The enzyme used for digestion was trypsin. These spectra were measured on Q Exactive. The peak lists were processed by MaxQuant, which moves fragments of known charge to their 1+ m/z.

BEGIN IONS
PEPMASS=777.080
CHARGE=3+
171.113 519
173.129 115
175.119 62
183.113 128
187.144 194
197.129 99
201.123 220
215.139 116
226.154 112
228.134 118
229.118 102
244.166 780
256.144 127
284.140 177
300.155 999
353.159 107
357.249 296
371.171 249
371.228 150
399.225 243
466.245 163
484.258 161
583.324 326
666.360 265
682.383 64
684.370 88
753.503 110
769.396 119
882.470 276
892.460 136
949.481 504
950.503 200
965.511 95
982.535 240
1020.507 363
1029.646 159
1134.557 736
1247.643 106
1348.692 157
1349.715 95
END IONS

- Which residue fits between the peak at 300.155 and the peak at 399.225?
  Gap of 99.070 observed, consistent with residue mass 99.068 for valine (V).

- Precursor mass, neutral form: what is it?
  2328.218 Da, the result of (m/z minus 1.00728) times 3.

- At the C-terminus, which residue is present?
  K, lysine.

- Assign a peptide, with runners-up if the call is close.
  VAEVPWSLVTINAGDC[Carbamidomethyl]LFLPK [99%]

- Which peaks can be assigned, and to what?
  {"300.155": "b3", "244.166": "y2", "1134.557": "y10", "171.113": "b2", "949.481": "y8", "583.324": "internal PWSLV", "357.249": "y3", "882.470": "b8", "371.171": "internal PWS", "399.225": "b4", "201.123": "internal SL", "187.144": "internal TI-28", "284.140": "internal PW", "484.258": "internal PWSL", "1348.692": "y12", "371.228": "a4", "892.460": "y7", "183.113": "internal SL-18", "256.144": "internal PW-28", "228.134": "internal IN", "215.139": "internal TI", "173.129": "internal SL-28", "226.154": "y2-18", "353.159": "internal PWS-18", "1247.643": "y11", "229.118": "internal EV", "197.129": "internal VP", "684.370": "internal PWSLVT"}

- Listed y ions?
  y2, y3, y7, y8, y10, y11 and y12.